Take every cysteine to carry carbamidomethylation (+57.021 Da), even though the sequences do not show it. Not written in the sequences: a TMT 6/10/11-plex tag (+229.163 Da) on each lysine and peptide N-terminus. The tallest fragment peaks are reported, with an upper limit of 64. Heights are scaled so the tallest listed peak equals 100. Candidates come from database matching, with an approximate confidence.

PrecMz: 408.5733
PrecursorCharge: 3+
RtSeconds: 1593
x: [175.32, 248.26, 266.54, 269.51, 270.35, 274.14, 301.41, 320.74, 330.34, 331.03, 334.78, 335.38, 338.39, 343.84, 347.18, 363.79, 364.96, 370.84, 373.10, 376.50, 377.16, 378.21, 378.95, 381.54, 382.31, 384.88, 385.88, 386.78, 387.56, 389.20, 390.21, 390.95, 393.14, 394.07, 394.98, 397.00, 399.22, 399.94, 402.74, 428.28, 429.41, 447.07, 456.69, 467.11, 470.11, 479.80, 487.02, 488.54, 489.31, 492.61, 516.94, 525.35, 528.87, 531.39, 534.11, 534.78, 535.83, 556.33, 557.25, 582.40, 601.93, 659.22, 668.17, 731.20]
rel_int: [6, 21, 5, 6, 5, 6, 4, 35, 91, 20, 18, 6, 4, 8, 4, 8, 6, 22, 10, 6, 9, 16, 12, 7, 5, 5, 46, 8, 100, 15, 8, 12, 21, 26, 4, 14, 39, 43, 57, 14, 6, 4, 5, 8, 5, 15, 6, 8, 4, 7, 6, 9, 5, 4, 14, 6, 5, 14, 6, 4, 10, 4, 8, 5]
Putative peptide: TSIHQGPVR 95%
Chemical formula: C50[13C]4H91N16[15N]O15
Calculated monoisotopic mass: 1222.6985 Da
Precursor mass error: -0.4 ppm
Intensity explained: 22%
Cleavages seen: 6 of 8
Protein match: U3 small nucleolar RNA-associated protein 21 (PAPYR_10225, A0ABQ8U6E8)
Protein positions: 891-899
Organism: Paratrimastix pyriformis
Neutral mass: 1222.698 Da
Annotation:
274.14: y2
331.03: b1
334.78: b4^2
347.18: y6^2
399.22: b5^2
402.74: p-H2O^3
428.28: y4
525.35: b8^2
531.39: b3
556.33: y5
557.25: y5 M+1
668.17: b4

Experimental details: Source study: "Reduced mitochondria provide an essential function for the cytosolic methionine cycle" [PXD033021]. The sample originates from Paratrimastix pyriformis. The sample: material: cells; tmt channels: differential centrifugation subcellular fractions (LOPIT). enzyme=trypsin. MS/MS on Orbitrap Fusion, fragmentation by CID. Expect fragment mass errors of up to 0.5 m/z.